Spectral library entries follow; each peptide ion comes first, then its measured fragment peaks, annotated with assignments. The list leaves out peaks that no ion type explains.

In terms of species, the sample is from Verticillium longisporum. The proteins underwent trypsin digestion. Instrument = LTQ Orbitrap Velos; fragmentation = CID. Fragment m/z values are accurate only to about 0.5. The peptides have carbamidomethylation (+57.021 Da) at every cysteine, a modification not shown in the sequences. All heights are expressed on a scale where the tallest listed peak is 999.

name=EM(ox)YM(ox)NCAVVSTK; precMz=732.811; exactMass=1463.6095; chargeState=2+
m/z | Intensity | annotation
:-: | :-: | :-:
248.21 | 116 | y2
259.16 | 95 | b2-H2O
317.35 | 77 | y3-H2O
335.38 | 999 | y3
422.13 | 101 | b3-H2O
434.35 | 973 | y4
533.41 | 137 | y5
569.36 | 318 | b4-H2O
586.39 | 63 | y6-H2O
594.74 | 352 | y10++
604.60 | 98 | y6
683.12 | 263 | b5-H2O
764.38 | 137 | y7
843.15 | 319 | b6-H2O
878.53 | 236 | y8
1130.40 | 203 | b9
1188.66 | 203 | y10
Posterior probability: 99%

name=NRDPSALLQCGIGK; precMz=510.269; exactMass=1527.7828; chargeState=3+
m/z | Intensity | annotation
:-: | :-: | :-:
204.20 | 223 | y2
374.38 | 80 | y4
377.60 | 458 | b7++
388.33 | 113 | y7++
425.30 | 564 | b8-H2O++
434.34 | 581 | b8++
445.05 | 166 | y8++
480.75 | 101 | y9++
534.36 | 285 | y5
578.31 | 185 | b10++
641.45 | 175 | b6
654.52 | 122 | b12-H2O++
662.42 | 666 | y6
663.37 | 999 | b12++
691.89 | 78 | b13++
754.55 | 269 | b7
775.47 | 182 | y7
Posterior probability: 99%

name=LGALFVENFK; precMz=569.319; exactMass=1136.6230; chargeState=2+
m/z | Intensity | annotation
:-: | :-: | :-:
171.18 | 33 | b2
242.11 | 91 | b3
327.27 | 208 | a4
355.02 | 126 | b4
408.19 | 108 | y3
474.37 | 114 | a5
502.21 | 258 | b5
537.43 | 274 | y4
560.46 | 154 | precursor-H2O++
601.29 | 158 | b6
636.45 | 554 | y5
730.38 | 71 | b7
783.45 | 999 | y6
784.32 | 39 | y6 13C
896.55 | 260 | y7
967.45 | 81 | y8
1024.63 | 42 | y9
Posterior probability: 99%

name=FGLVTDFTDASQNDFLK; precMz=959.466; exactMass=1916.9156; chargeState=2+
m/z | Intensity | annotation
:-: | :-: | :-:
389.17 | 109 | a4 or y3-H2O
417.09 | 116 | b4
615.20 | 132 | b6-H2O
633.18 | 284 | b6
636.36 | 241 | y5
764.45 | 343 | y6
765.39 | 120 | y6 13C
780.23 | 223 | b7
781.34 | 96 | b7 13C
851.50 | 999 | y7
852.53 | 305 | y7 13C
922.58 | 590 | y8
923.60 | 278 | y8 13C
950.34 | 91 | precursor-H2O++
996.54 | 122 | b9
1037.43 | 764 | y9
1038.44 | 376 | y9 13C
1049.31 | 255 | b10-H2O
1050.36 | 94 | b10-H2O 13C
1067.45 | 296 | b10
1068.48 | 156 | b10 13C
1138.53 | 802 | y10
1139.63 | 465 | y10 13C
1285.56 | 555 | y11
1286.63 | 447 | y11 13C
1400.58 | 412 | y12
1401.58 | 330 | y12 13C
1483.66 | 103 | y13-H2O or a14
1501.63 | 919 | y13
1502.68 | 870 | y13 13C
1511.68 | 240 | b14
1512.53 | 90 | b14 13C
Posterior probability: 99%